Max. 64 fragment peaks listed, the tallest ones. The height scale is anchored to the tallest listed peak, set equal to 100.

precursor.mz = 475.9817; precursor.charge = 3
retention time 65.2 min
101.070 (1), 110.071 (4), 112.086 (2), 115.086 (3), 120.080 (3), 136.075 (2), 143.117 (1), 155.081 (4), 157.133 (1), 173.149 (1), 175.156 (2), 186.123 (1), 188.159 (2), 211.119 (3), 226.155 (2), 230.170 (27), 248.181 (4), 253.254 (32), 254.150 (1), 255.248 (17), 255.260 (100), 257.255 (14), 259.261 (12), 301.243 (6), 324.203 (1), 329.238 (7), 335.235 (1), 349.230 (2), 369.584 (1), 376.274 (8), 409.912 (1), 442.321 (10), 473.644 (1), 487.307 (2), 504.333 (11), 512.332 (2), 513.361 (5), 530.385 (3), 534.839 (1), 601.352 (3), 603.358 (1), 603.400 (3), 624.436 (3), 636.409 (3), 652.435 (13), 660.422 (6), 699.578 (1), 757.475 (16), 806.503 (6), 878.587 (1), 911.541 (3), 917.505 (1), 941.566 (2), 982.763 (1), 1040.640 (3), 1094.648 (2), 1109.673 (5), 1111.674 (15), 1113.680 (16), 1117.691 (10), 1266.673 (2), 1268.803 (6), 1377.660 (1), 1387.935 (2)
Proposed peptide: [+229.1629]-VLARPGVQK[+229.1629]
Chance of being right: 0.99
Modified residues: a TMT 6/10/11-plex tag on the N-terminus and a TMT 6/10/11-plex tag on K9 | Calculated monoisotopic mass: 1424.9233 Da | Mass error: -0.0 ppm | Matched intensity: 29% | Cleavages seen: 8 of 8 | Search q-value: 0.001
Ions assigned:
mz,ion
230.170,whole tag
757.475,y5
652.435,b4-NH3
504.333,y2
442.321,b2
376.274,y1
329.238,b1
660.422,y4
301.243,a1
806.503,b6-NH3
513.361,b3
603.400,y3
487.307,y2-NH3
112.086,imm. R-NH3
254.150,internal PGV
101.070,imm. Q
335.235,b4^2

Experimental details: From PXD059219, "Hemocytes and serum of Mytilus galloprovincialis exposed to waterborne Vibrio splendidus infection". The analysed material came from Mytilus galloprovincialis. Conditions of this sample: run type: fraction series; material: hemocytes; tmt mix: 5 control and 5 Vibrio splendidus infected pools; fraction: high pH fraction 8. Protein cleavage by trypsin. The mass spectrometer used for acquisition was LTQ Orbitrap Elite.